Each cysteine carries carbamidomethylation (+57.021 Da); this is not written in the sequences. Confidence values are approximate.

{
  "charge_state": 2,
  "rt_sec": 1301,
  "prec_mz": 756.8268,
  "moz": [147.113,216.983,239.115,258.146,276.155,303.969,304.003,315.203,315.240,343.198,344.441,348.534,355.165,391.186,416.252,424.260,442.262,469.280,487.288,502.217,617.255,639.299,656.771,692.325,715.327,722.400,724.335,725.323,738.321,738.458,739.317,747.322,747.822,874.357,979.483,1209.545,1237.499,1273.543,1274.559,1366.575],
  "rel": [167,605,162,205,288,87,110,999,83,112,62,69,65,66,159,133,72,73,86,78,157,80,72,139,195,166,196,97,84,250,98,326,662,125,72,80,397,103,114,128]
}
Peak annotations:
147.113 → y1
276.155 → y2
391.186 → y3
639.299 → y5
617.255 → b5
874.357 → b7
1237.499 → b10
258.146 → y2-H2O
1366.575 → y11-NH3
747.822 → precursor-H2O^2
Assignment: ERTDDEQFTDEK (0.99)
Chemical formula: C61H93N17O28 | Precursor error: +1.0 ppm | From protein: Calcium binding protein 39 like (CAB39L, F1MMV6) | Organism: Bos taurus | Precursor neutral mass: 1511.639 Da

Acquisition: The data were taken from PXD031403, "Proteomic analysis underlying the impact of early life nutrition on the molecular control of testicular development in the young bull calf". In terms of species, the sample is from Bos taurus. The sample: material: testes parenchyma. Proteins were digested with trypsin. Recorded with HCD fragmentation (instrument: Q Exactive).